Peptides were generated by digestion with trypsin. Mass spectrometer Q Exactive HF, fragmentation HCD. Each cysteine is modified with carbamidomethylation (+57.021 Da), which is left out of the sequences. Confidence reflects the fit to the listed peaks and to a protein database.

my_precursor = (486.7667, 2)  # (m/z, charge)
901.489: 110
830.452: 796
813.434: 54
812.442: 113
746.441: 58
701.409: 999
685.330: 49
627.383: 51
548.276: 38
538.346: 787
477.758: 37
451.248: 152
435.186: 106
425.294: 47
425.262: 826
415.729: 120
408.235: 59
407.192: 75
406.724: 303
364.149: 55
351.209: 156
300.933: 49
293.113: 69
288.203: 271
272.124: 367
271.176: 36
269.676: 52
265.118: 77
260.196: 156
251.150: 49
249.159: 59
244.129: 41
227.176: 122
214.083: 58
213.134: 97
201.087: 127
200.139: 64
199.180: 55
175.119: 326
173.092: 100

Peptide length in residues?
It contains 8 residues.

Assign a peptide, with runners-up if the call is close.
AAEYIHIR (confidence 0.99)

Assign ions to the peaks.
AE-CO internal 173.092 | y1 175.119 | AE internal 201.087 | a3 244.129 | IH internal 251.150 | EY-CO internal 265.118 | y4++ 269.676 | y2-NH3 271.176 | b3 272.124 | y2 288.203 | EY internal 293.113 | y5++ 351.209 | AEY internal 364.149 | y6-H2O++ 406.724 | a4 407.192 | y3-NH3 408.235 | y6++ 415.729 | y3 425.262 | b4 435.186 | y7++ 451.248 | precursor-H2O++ 477.758 | y4 538.346 | b5 548.276 | b6 685.330 | y5 701.409 | y6-H2O 812.442 | y6 830.452 | y7 901.489

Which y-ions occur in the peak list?
y1, y2, y3, y4, y5, y6 and y7.